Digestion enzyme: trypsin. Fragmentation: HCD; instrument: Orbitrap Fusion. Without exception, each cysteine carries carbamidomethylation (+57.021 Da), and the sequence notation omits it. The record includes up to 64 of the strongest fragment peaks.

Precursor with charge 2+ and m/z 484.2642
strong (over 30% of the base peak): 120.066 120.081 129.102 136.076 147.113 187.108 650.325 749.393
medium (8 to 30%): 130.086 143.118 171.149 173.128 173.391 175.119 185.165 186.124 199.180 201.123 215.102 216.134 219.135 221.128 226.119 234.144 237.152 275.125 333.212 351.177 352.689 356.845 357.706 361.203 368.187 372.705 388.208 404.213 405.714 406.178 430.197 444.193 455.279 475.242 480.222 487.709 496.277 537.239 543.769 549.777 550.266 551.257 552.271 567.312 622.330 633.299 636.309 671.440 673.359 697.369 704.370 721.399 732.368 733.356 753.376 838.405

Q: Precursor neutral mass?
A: The calculation (m/z − 1.00728) × 2 returns 966.514 Da.

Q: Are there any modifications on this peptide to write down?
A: No modifications to list.

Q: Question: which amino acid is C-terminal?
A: T, that is, threonine.

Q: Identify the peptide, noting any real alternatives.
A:
  VNHEGLVVT (0.99)

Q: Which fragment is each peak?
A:
m/z 120.066: y1 +T
m/z 219.135: y2 +V
m/z 351.177: b3 +VNH
m/z 480.222: b4 +E
m/z 537.239: b5 +G
m/z 650.325: b6 +L
m/z 749.393: b7 +V
m/z 201.123: y2-H2O
m/z 633.299: b6-NH3
m/z 732.368: b7-NH3
m/z 186.124: a2
m/z 622.330: a6
m/z 721.399: a7

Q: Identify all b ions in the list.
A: b3, b4, b5, b6 and b7.

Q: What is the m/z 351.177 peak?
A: You are looking at b3 at m/z 351.177, which corresponds to the first 3 residues (VNH), charge 1+.

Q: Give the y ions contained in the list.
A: y1 and y2.

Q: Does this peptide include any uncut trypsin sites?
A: It has none.